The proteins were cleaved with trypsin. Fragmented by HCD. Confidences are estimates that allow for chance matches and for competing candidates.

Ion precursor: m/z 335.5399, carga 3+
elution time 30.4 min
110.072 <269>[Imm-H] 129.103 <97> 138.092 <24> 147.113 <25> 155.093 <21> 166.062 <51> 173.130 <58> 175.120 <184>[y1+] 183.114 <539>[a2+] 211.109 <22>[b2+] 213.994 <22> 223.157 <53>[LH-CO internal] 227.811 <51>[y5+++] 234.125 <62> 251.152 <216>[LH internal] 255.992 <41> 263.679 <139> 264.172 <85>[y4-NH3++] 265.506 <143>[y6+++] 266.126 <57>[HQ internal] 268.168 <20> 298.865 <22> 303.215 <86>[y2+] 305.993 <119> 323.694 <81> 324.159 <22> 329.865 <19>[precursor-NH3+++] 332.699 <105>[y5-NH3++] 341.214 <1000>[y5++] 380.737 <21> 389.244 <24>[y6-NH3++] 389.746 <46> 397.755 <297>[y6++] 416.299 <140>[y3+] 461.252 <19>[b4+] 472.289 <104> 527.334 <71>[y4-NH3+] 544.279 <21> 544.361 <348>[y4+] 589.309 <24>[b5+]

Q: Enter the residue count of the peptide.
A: 8 residues long.

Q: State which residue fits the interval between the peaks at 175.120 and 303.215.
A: The observed gap, 128.095, agrees with the residue mass of lysine (K), 128.095.

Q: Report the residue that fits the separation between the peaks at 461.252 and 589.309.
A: The residue matching the gap of 128.057 is glutamine (Q), residue mass 128.059.

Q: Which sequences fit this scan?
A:
  (-17.03)-QVLHQLKR - 99%